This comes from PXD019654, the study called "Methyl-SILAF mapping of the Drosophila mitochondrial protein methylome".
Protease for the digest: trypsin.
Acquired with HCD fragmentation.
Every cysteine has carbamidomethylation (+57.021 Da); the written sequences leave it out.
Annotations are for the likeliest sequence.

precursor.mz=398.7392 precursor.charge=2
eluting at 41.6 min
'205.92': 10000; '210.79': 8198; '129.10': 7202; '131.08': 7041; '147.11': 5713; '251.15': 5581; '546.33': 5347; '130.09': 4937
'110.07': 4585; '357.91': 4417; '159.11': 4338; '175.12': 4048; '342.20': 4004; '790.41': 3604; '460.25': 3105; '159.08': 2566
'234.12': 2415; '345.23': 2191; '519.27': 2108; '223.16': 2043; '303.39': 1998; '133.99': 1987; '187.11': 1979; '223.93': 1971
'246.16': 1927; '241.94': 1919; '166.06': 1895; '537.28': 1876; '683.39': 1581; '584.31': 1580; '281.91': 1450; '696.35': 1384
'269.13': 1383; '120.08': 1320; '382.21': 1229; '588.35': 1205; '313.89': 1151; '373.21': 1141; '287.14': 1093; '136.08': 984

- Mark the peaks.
  147.11: y1, 546.33: y5, 683.39: y6, 342.20: y6 2+, 251.15: b2, 537.28: b5, 129.10: y1-H2O, 130.09: y1-NH3, 519.27: b5-H2O, 223.16: a2, 269.13: internal NAT-H2O, 287.14: internal NAT, 110.07: Imm-H

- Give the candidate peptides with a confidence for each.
  1. LHNATIK, 95%

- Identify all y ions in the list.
  y1, y5 and y6.

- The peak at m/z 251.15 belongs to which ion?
  The peak at m/z 251.15 is assigned to b2, which represents the first 2 residues (LH), charge 1+.

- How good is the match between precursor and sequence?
  Error in ppm: +4.5 (calculated m/z 398.7374).

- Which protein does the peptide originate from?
  Cyclope, isoform A (cype, Q9VMS1), residues 17 to 23.